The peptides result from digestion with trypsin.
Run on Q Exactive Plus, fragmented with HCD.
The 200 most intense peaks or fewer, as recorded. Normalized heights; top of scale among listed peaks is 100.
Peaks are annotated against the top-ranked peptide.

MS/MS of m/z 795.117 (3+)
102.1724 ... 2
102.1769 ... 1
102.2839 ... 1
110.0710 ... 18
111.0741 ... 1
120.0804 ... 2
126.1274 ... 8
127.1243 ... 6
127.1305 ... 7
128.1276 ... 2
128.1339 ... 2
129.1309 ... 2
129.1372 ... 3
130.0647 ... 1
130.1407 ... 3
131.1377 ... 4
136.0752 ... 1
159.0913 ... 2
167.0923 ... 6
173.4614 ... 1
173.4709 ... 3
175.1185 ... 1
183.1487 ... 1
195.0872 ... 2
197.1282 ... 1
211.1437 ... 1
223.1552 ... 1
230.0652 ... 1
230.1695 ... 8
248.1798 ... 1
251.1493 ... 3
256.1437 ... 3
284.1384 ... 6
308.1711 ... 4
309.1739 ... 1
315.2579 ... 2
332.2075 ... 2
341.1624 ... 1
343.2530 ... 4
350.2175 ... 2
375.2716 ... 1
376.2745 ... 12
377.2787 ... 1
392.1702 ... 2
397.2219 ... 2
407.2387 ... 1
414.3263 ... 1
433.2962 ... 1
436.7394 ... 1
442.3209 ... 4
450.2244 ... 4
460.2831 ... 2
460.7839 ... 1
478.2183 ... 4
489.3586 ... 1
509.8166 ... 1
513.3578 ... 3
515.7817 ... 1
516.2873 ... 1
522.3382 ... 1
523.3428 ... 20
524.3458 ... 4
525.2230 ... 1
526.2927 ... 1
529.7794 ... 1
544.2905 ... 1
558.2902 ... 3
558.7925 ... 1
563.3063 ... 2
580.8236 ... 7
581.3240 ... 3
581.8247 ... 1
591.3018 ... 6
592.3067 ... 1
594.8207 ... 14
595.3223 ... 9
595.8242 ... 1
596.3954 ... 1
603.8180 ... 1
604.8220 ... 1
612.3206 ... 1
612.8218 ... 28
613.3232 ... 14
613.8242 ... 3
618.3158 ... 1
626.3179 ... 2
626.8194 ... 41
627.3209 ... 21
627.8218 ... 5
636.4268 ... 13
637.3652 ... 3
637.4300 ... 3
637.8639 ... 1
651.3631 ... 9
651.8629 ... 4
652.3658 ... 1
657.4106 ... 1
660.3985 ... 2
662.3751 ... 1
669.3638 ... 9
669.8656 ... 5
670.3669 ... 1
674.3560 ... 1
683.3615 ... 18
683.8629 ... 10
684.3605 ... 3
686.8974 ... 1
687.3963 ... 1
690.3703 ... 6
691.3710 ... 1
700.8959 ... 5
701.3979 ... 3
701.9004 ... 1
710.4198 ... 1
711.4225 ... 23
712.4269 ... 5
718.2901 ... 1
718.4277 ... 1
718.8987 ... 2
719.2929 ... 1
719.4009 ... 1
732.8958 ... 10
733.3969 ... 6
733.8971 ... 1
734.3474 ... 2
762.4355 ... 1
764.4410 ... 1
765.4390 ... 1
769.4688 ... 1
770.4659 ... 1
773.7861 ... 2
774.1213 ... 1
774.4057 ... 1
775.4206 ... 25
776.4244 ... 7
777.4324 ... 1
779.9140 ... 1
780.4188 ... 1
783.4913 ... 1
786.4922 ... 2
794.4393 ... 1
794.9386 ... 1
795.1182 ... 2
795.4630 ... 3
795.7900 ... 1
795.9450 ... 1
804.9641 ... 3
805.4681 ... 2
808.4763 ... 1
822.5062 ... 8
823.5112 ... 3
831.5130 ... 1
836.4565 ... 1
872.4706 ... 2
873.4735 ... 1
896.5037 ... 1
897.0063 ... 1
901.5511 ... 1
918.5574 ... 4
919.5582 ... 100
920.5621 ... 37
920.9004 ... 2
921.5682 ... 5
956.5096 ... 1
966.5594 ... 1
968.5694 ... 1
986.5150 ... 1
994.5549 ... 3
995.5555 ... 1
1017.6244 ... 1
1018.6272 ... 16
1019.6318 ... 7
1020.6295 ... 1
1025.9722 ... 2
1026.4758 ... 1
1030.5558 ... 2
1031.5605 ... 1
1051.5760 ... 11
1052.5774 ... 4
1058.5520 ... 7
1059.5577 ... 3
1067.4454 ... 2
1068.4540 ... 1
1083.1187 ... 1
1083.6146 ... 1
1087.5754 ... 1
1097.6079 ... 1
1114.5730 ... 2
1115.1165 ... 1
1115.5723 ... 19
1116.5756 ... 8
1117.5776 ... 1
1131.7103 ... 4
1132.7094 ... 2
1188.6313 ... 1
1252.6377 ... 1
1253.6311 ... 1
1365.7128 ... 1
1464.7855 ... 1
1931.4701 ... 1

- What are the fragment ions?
  919.56 [y5]; 626.82 [b9²⁺]; 920.56 [y5 13C]; 775.42 [b5]; 711.42 [b5-CH4SO]; 627.32 [b9²⁺ 13C]; 523.34 [y2]; 1115.57 [b8]; 683.36 [b10²⁺]; 110.07 [immonium H]; 1018.63 [y6]; 636.43 [y3]; 376.27 [y1]; 1051.58 [b8-CH4SO]; 683.86 [b10²⁺ 13C]; 732.90 [b11²⁺]; 230.17 [whole tag]; 126.13 [reporter ion]; 1116.58 [b8 13C]; 822.51 [y4]; 127.13 [reporter ion]; 1019.63 [y6 13C]; 776.42 [b5 13C]; 1058.55 [b7]; 284.14 [internal PW]; 690.37 [internal PWGHLV]; 127.12 [reporter ion]; 167.09 [internal GH-CO]; 591.30 [internal PWGHL]; 733.40 [b11²⁺ 13C]; 712.43 [b5-CH4SO 13C]; 921.57 [y5 13C2]; 627.82 [b9²⁺ 13C2]; 1131.71 [y7]; 1052.58 [b8-CH4SO 13C]; 343.25 [b1]; 478.22 [internal PWGH]; 524.35 [y2 13C]; 308.17 [internal GHL]; 442.32 [b2]; 131.14 [reporter ion]; 129.14 [reporter ion]; 637.43 [y3 13C]; 130.14 [reporter ion]; 994.55 [b7-CH4SO]; 513.36 [b3]; 251.15 [internal HL]; 256.14 [internal PW-CO]; 823.51 [y4 13C]; 1059.56 [b7 13C]; 684.36 [b10²⁺ 13C2]; 804.96 [y11²⁺]; 159.09 [immonium W]; 128.13 [reporter ion]; 397.22 [internal PWI]; 129.13 [reporter ion]; 795.12 [parent³⁺]; 128.13 [reporter ion]; 460.28 [y5²⁺]; 120.08 [immonium F]; 315.26 [a1]; 872.47 [b6]; 805.47 [y11²⁺ 13C]; 195.09 [internal GH]; 773.79 [parent-CH4SO³⁺]; 350.22 [internal HLV]; 1132.71 [y7 13C]; 1030.56 [a7]; 660.40 [b4]; 774.12 [parent-CH4SO³⁺ 13C]; 1117.58 [b8 13C2]; 223.16 [internal HL-CO]; 592.31 [internal PWGHL 13C]; 691.37 [internal PWGHLV 13C]; 407.24 [internal GHLV]; 377.28 [y1 13C]; 414.33 [a2]; 596.40 [b4-CH4SO]; 341.16 [internal PWG]; 995.56 [b7-CH4SO 13C]; 1252.64 [b9]; 733.90 [b11²⁺ 13C2]; 1087.58 [a8]; 1020.63 [y6 13C2]; 1464.79 [b11]; 808.48 [b6-CH4SO]; 1365.71 [b10]; 777.43 [b5 13C2]; 1188.63 [b9-CH4SO]; 873.47 [b6 13C]; 460.78 [y5²⁺ 13C]; 674.36 [b10-H2O²⁺]; 111.07 [immonium H 13C]; 1031.56 [a7 13C]; 197.13 [internal VP]; 509.82 [y6²⁺]; 544.29 [internal PWIF]; 1253.63 [b9 13C]; 309.17 [internal GHL 13C]

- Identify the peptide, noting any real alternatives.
  (tmt)-IVAM(ox)DPWGHLVPWIFK(tmt) (0.99)